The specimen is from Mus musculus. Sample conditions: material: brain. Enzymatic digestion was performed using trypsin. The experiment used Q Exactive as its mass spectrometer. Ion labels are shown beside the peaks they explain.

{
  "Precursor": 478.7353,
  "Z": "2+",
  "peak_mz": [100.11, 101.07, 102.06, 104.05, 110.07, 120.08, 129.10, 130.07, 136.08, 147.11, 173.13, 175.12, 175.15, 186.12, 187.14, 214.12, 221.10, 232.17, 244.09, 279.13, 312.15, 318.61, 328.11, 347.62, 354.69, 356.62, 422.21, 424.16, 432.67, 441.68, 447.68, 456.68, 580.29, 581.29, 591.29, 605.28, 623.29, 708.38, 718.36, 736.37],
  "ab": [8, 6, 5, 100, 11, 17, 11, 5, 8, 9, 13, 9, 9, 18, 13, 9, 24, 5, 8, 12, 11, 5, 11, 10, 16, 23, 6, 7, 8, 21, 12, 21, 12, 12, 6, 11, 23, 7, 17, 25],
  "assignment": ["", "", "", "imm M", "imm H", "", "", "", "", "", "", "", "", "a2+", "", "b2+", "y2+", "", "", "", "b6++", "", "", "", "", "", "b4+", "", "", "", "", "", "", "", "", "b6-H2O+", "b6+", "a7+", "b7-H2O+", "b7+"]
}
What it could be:
1. NVAHNSLMA (probable)
Formula: C39H65N13O13S | Monoisotopic mass: 955.4546 Da | Share of listed intensity explained: 46% | Backbone bonds with an ion: 4 of 8 | Neutral mass: 955.456 Da